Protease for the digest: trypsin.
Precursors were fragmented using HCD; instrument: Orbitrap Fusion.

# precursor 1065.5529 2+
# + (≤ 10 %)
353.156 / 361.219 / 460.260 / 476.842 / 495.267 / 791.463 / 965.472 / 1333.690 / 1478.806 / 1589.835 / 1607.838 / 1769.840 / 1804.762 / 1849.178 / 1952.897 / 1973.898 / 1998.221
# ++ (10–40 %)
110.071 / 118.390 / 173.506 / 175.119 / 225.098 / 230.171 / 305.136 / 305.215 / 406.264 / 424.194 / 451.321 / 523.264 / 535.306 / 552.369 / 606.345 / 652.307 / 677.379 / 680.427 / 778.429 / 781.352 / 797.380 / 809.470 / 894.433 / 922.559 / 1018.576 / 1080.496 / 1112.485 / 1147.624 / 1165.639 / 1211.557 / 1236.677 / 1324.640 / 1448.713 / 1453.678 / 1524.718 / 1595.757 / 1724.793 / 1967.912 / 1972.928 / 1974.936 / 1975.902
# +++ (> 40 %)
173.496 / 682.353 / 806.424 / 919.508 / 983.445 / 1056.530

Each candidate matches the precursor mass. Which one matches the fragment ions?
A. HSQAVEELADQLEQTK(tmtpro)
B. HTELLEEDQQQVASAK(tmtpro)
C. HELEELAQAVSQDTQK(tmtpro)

Candidate A, HSQAVEELADQLEQTK(tmtpro). Matched b and y fragment ions: 18 for A, 2 for B and 2 for C.

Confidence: very high
Fragment assignments:
  451.321 y1
  552.369 y2
  680.427 y3
  809.470 y4
  922.559 y5
  1165.639 y7
  1236.677 y8
  1478.806 y10
  1607.838 y11
  225.098 b2
  353.156 b3
  424.194 b4
  523.264 b5
  652.307 b6
  781.352 b7
  894.433 b8
  965.472 b9
  1080.496 b10
  791.463 y4-H2O
  1147.624 y7-H2O
  1589.835 y11-H2O
  495.267 a5
  110.071 immonium H
  305.215 cleaved tag